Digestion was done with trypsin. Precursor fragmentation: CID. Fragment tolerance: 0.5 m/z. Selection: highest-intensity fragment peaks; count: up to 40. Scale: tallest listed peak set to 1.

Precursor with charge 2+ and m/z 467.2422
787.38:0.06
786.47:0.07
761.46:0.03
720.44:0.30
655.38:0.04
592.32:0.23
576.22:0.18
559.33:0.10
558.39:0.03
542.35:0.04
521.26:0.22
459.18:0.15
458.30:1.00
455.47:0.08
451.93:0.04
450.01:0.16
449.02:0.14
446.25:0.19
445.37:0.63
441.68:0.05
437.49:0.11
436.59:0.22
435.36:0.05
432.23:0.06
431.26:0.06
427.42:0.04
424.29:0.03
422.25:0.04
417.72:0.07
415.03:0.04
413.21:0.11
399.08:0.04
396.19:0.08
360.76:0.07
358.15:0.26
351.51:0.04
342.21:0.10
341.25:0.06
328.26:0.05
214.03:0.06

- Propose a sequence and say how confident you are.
  - VNQAYPNK, probability 99%

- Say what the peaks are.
  214.03 (b(2)) | 341.25 (y(3)-NH3) | 342.21 (b(3)) | 358.15 (y(3)) | 360.76 (y(6)(2+)) | 396.19 (b(4)-NH3) | 413.21 (b(4)) | 417.72 (y(7)(2+)) | 458.30 (precursor-H2O(2+)) | 521.26 (y(4)) | 558.39 (b(5)-H2O) | 559.33 (b(5)-NH3) | 576.22 (b(5)) | 592.32 (y(5)) | 655.38 (b(6)-H2O) | 720.44 (y(6)) | 787.38 (b(7))